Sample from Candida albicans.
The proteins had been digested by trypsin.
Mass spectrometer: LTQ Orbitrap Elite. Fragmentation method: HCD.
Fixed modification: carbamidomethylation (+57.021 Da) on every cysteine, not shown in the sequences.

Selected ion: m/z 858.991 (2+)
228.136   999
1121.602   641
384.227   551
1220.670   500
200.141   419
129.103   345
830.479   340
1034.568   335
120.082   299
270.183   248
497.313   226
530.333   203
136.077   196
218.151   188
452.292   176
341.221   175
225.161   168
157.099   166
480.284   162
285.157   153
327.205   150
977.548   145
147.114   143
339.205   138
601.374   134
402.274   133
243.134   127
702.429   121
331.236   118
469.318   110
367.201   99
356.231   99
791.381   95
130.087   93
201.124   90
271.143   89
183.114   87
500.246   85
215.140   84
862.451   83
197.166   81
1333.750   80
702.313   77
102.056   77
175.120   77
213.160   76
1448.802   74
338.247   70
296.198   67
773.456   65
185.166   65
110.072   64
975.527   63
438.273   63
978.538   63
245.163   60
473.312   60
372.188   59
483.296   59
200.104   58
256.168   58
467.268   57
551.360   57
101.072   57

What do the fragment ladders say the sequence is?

A neutral mass of 1715.967 Da follows from the precursor at m/z 858.991 with charge 2+.

The y series is read from the C-terminus and starts from water plus a proton (19.018):
y1 147.114: +128.096 = K
y2 218.151: +71.037 = A
y3 331.236: +113.085 = L/I
y4 402.274: +71.038 = A
y5 473.312: +71.038 = A
y6 530.333: +57.021 = G
y7 601.374: +71.041 = A
y9 773.456: +172.082 = a gap that may be A + T (this step gives no order)
y10 830.479: +57.023 = G
y11 977.548: +147.069 = F
y12 1034.568: +57.020 = G
y13 1121.602: +87.034 = S
y14 1220.670: +99.068 = V
y15 1333.750: +113.080 = L/I
The whole peptide (MH+) lies 383.22 above the last y ion, matching an open gap

In the b series, reading runs from the N-terminus and begins at a proton (1.007):
b(n) 157.099: +156.092 = a gap that may be R, or G + V (this step gives no order)
b(n) 270.183: +113.084 = L/I
b(n) 384.227: +114.044 = N
b(n) 497.313: +113.086 = L/I

So far the sequence reads <156.092>LNLVSGFG<172.082>AGAALAK, with masses in place of the unread parts. Read L as L or I.

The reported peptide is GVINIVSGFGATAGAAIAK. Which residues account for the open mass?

Gap 156.092 -> GV (156.090)
Gap 172.082 -> AT (172.085)
The whole peptide comes to 1715.957 Da, against 1715.967 measured.

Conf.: 0.99
What each peak is: 228.136 is internal IN | 1121.602 is y13 | 384.227 is b4 | 1220.670 is y14 | 200.141 is y2-H2O | 129.103 is a2 | 830.479 is y10 | 1034.568 is y12 | 120.082 is imm. F | 270.183 is b3 | 497.313 is b5 | 530.333 is y6 | 218.151 is y2 | 341.221 is internal INI | 157.099 is b2 | 480.284 is b5-NH3 | 327.205 is internal VIN | 977.548 is y11 | 147.114 is y1 | 601.374 is y7 | 402.274 is y4 | 331.236 is y3 | 469.318 is a5 | 367.201 is b4-NH3 | 356.231 is a4 | 130.087 is y1-NH3 | 201.124 is y2-NH3 | 271.143 is internal AGAA | 1333.750 is y15 | 213.160 is internal VI | 773.456 is y9 | 185.166 is internal VI-CO | 473.312 is y5 | 200.104 is internal AGA | 256.168 is internal AAI